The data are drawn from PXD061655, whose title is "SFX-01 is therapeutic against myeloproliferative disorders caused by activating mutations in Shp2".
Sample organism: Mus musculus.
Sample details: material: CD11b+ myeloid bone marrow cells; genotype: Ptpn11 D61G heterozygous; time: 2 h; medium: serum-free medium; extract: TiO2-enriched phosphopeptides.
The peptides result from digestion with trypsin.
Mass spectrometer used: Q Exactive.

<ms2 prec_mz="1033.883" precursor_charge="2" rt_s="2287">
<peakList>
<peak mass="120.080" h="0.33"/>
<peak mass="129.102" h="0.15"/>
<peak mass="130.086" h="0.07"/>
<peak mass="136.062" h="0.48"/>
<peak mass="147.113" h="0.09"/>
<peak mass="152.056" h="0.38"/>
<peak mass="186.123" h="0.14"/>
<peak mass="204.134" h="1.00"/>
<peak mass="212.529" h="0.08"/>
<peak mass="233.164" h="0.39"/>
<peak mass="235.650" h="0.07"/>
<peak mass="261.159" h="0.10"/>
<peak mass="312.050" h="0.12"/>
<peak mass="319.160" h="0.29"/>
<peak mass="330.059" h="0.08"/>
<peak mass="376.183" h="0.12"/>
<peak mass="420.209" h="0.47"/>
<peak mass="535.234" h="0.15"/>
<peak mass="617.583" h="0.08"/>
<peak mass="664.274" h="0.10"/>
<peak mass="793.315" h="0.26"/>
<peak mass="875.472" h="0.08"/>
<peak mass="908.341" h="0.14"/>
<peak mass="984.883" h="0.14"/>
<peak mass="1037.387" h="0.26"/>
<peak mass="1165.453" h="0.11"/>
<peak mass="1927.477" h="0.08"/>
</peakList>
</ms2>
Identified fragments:
147.113: y1 +K
204.134: y2 +G
319.160: y3 +D
420.209: y4 +T
535.234: y5 +D
664.274: y6 +E
793.315: y7 +E
908.341: y8 +D
1037.387: y9 +E
261.159: b2 +LF
376.183: b3 +D
129.102: y1-18
130.086: y1-17
186.123: y2-18
233.164: a2
984.883: p-98^2
120.080: imm(F)
Proposed sequence: LFDDS[Phospho]DEKEDEEDTDGK 0.99
PTMs: phosphorylation on S5; Chemical formula: C80H120N19O43P; Theoretical neutral mass: 2065.7525 Da; Matched intensity: 73%; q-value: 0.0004; From protein: 17S U2 SnRNP complex component HTATSF1 (Htatsf1, Q8BGC0); Species: Mus musculus